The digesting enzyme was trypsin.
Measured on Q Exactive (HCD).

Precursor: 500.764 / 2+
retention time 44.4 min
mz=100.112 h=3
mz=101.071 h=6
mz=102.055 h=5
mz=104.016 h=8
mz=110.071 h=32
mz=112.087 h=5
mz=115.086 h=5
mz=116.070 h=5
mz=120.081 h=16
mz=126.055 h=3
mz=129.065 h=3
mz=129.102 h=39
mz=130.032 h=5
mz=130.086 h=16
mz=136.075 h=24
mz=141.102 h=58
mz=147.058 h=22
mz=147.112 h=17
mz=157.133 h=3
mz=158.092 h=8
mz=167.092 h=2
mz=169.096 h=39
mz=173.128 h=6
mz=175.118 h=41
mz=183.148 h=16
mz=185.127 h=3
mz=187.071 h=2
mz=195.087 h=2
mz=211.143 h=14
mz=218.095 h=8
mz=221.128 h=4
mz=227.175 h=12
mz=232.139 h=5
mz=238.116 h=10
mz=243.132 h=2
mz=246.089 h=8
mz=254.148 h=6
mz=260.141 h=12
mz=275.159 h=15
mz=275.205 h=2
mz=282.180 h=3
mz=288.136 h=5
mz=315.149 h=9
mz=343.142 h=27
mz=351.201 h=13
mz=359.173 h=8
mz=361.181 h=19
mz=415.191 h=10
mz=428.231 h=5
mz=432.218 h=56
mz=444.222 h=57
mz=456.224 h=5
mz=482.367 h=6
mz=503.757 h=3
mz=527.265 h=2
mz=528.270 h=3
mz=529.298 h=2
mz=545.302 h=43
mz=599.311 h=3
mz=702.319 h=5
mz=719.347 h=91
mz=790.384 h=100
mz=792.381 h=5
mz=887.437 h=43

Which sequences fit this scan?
{"IPAC(+71.04)IAGER": 0.90}

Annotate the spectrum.
175.118 y(1)
361.181 y(3)
432.218 y(4)
545.302 y(5)
719.347 y(6)
790.384 y(7)
887.437 y(8)
444.222 y(8)^2
211.143 b(2)
282.180 b(3)
456.224 b(4)
158.092 y(1)-NH3
415.191 y(4)-NH3
528.270 y(5)-NH3
702.319 y(6)-NH3
183.148 a(2)
428.231 a(4)
101.071 internal AG-CO
129.065 internal AG
141.102 internal PA-CO
157.133 internal IA-CO
169.096 internal PA
185.127 internal IA
187.071 internal GE
218.095 internal AC(+71.04)-CO
246.089 internal AC(+71.04)
260.141 internal C(+71.04)I-CO
288.136 internal C(+71.04)I
343.142 internal PAC(+71.04)
359.173 internal AC(+71.04)I
527.265 internal PAC(+71.04)IA
102.055 immonium E
112.087 immonium R-NH3

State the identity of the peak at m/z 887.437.
Peak at m/z 887.437, assigned y(8): the last 8 residues (PACIAGER), charge 1+.

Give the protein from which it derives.
Neutrophil defensin 3 (DEFA3, P59666, Homo sapiens), residues 70 to 78 (not unique: other genes encoding it, 1).

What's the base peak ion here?
The ion y(7) accounts for m/z 790.384: the last 7 residues (ACIAGER), charge 1+.

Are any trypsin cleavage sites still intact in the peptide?
No site was missed.